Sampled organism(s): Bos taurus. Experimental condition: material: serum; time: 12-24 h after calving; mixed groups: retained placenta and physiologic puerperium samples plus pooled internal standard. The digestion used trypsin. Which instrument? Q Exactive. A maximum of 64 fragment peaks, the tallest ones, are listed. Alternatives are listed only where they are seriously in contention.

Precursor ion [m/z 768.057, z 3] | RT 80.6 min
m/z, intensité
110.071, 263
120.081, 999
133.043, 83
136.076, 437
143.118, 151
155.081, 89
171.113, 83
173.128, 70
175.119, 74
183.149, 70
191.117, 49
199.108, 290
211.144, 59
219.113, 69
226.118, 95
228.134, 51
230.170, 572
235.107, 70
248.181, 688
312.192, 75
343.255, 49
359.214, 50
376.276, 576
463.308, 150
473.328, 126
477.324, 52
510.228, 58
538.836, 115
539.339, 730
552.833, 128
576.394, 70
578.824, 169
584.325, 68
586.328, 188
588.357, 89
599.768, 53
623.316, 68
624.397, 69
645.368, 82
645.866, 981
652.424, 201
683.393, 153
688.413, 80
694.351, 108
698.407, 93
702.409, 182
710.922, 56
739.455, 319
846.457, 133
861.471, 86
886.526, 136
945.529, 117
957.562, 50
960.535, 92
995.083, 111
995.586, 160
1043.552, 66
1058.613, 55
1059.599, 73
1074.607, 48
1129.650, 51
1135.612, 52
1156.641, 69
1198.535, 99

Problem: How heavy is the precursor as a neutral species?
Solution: In daltons, 2301.149, from (m/z − 1.00728) × 3.

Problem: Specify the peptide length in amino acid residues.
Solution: A total of 19 residues.

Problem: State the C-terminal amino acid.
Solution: The residue is lysine (K).

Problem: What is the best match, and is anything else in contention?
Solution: VDGHTLASSNTDFAFSLYK(+229.16)
Probability: 0.99

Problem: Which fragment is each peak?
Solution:
* 110.071 = imm(H)
* 120.081 = imm(F)
* 136.076 = imm(Y)
* 230.170 = intact tag
* 376.276 = y1
* 510.228 = b5
* 539.339 = y2
* 599.768 = b12++
* 623.316 = b6
* 652.424 = y3
* 694.351 = b7
* 739.455 = y4
* 886.526 = y5
* 957.562 = y6
* 1198.535 = b12

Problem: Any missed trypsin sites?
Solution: There are none.